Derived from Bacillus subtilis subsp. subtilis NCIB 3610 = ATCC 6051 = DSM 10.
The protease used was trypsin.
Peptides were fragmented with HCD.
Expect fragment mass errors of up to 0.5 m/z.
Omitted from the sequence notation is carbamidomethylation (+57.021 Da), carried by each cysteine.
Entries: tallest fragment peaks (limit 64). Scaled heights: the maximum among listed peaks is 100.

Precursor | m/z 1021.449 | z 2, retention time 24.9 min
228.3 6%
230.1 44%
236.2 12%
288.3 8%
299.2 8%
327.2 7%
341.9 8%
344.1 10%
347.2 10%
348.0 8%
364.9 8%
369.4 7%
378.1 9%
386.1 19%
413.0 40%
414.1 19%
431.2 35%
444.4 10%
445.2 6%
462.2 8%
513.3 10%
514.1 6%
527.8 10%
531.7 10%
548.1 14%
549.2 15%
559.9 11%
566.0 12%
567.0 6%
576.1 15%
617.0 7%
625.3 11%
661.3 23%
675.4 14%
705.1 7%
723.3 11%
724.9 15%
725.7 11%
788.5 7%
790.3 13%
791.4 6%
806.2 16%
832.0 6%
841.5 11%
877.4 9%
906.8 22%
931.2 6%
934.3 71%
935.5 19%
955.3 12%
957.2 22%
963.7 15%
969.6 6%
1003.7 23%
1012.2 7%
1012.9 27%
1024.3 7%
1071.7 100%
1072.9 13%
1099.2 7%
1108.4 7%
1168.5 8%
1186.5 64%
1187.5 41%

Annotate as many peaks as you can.
661.3 y6; 790.3 y7 +E; 877.4 y8 +S; 934.3 y9 +G; 1071.7 y10 +H; 1186.5 y11 +D; 724.9 y13²⁺ +YV; 806.2 y14²⁺ +Y; 906.8 y16²⁺ +NS; 230.1 b2 +DN; 344.1 b3 +N; 431.2 b4 +S; 1108.4 b9; 1168.5 y11-H2O; 327.2 b3-NH3; 413.0 b4-H2O; 576.1 b5-H2O; 791.4 y7 isotope; 935.5 y9 isotope; 1187.5 y11 isotope

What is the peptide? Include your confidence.
* DNNSYYVDHGSEGTNITR: 99%

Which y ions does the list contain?
y6, y7, y8, y9, y10, y11, y13, y14 and y16.

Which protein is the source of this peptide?
Uncharacterized protein YqfX (yqfX, P54481), residues 11 to 28.

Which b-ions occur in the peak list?
b2, b3, b4 and b9.